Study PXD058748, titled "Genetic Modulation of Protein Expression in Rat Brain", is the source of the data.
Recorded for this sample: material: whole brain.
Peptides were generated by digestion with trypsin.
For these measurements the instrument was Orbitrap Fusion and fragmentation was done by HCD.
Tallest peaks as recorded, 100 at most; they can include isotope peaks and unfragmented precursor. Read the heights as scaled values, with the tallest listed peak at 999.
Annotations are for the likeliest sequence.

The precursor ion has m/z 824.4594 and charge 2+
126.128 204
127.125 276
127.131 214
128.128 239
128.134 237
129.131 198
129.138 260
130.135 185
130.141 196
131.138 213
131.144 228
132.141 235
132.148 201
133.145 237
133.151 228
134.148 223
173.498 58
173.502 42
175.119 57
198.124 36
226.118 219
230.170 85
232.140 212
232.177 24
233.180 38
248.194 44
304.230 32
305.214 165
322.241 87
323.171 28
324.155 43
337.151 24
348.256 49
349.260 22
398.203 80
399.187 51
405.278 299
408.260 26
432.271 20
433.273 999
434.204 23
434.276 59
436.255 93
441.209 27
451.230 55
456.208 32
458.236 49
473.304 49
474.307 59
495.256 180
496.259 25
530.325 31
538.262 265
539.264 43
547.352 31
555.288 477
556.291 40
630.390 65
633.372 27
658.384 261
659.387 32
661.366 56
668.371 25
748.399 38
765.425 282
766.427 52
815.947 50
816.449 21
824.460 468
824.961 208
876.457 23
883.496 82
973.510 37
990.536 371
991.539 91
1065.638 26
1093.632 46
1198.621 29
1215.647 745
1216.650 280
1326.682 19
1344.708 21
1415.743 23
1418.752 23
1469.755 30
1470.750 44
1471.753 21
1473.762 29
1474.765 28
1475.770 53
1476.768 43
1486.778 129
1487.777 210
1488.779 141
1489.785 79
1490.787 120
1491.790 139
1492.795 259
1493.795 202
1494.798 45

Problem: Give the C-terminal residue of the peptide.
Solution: R, arginine.

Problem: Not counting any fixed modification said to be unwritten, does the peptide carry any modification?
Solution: Yes, modified as follows: a TMTpro tag on the N-terminus.

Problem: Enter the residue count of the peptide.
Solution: Its length is 12 residues.

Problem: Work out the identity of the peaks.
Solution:
mz,ion
175.119,y1 +R
232.140,y2 +G
458.236,y4 +PE
555.288,y5 +P
668.371,y6 +L
765.425,y7 +P
990.536,y9 +PQ
1215.647,y11 +PQ
433.273,b1 +(tmtpro)-Q
530.325,b2 +P
658.384,b3 +Q
883.496,b5 +PQ
1093.632,b7 +PL
441.209,y4-17
538.262,y5-17
748.399,y7-17
876.457,y8-17
973.510,y9-17
1198.621,y11-17
405.278,a1
630.390,a3
1065.638,a7
815.947,precursor-17^2
824.460,precursor^2
198.124,PQ-28 internal
226.118,PQ internal
323.171,PQP internal
324.155,PPE internal
436.255,PQPL internal
451.230,PQPQ internal
661.366,PQPQPL internal
305.214,intact tag
126.128,reporter
127.125,reporter
127.131,reporter
128.128,reporter
128.134,reporter
129.131,reporter
129.138,reporter
130.135,reporter
130.141,reporter
131.138,reporter
131.144,reporter
132.141,reporter
132.148,reporter
133.145,reporter
133.151,reporter
134.148,reporter
434.276,b1 13C
539.264,y5-17 13C
556.291,y5 13C
659.387,b3 13C
766.427,y7 13C
816.449,precursor-17^2 13C
824.961,precursor^2 13C
991.539,y9 13C
1216.650,y11 13C

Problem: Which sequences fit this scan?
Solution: (tmtpro)-QPQPQPLPPEGR, 0.99

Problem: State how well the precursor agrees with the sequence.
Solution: Compared with the calculated m/z (824.4605), the error amounts to -1.4 ppm.